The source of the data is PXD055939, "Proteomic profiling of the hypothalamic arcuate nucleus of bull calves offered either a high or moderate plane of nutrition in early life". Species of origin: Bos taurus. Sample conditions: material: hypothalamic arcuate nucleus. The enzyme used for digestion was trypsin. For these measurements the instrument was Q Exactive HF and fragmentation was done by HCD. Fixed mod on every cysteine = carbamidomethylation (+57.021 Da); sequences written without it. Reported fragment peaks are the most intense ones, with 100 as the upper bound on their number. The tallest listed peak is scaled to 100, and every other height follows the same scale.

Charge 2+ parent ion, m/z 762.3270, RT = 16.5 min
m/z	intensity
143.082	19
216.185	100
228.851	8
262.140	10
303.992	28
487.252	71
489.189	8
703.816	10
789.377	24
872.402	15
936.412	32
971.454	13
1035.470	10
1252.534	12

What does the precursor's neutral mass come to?
Multiplying (m/z − 1.00728) by 2 gives a neutral mass of 1522.639 Da.

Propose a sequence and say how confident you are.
{"AAEGCVM(+15.99)SSQPQDK": "high, 99%"}

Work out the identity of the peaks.
b2 at 143.082, y2 at 262.140, y4 at 487.252, y7 at 789.377, y8 at 936.412, y9 at 1035.470, y11 at 1252.534

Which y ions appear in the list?
y2, y4, y7, y8, y9 and y11.